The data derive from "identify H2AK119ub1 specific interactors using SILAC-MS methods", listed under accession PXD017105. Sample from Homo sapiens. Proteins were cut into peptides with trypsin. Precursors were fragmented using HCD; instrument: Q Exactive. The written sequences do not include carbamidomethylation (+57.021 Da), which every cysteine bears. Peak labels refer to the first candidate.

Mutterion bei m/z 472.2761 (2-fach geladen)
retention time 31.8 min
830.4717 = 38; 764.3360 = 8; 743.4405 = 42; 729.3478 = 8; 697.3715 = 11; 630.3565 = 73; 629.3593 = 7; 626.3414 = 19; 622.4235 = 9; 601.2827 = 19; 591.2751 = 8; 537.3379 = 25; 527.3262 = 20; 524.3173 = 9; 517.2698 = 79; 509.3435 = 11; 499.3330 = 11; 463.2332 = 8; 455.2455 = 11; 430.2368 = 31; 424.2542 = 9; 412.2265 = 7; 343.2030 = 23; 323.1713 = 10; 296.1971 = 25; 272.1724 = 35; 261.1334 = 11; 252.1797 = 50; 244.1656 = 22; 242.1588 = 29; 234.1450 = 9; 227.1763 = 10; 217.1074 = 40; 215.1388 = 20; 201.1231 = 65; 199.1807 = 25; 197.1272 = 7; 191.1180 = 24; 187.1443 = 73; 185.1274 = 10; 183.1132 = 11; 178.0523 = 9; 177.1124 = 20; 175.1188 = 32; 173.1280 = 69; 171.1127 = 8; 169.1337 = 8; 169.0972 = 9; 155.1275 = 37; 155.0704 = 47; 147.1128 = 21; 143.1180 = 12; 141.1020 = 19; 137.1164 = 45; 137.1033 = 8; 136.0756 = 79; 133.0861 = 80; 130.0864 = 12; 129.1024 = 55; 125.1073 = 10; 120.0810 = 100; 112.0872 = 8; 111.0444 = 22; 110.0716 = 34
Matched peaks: 137.1164 = y1-18, 155.1275 = y1, 173.1280 = a2, 183.1132 = b2-18, 201.1231 = b2, 242.1588 = y2, 296.1971 = b3-18, 343.2030 = y3, 412.2265 = y4-18, 430.2368 = y4, 517.2698 = y5, 630.3565 = y6, 743.4405 = y7, 830.4717 = y8
Candidate: LSLLSSTSK(+8) [90%]
Mods: a heavy SILAC label on K9
Matched intensity: 34%
Precursor neutral mass: 942.538 Da